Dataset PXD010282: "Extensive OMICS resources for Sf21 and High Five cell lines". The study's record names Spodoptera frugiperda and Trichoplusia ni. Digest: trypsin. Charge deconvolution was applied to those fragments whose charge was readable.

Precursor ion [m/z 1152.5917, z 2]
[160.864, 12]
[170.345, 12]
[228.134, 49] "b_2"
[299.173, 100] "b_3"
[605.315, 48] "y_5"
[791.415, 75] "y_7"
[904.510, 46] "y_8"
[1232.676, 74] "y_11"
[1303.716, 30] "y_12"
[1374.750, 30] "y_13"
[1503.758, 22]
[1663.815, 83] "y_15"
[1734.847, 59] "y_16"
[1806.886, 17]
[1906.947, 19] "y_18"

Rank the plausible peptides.
INAVTAAC(+57.02)EAASQILSVDETIK
P(correct): 0.99
Could also be: none

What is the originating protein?
T-complex protein 1 subunit eta (LOC113507248, A0A7E5WZQ1, Trichoplusia ni), residues 500 to 521.

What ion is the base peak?
The peak at m/z 299.173 is the ion b_3, which here means the first 3 residues (INA), charge 1+.

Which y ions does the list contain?
y5, y7, y8, y11, y12, y13, y15, y16 and y18.

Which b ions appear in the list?
b2 and b3.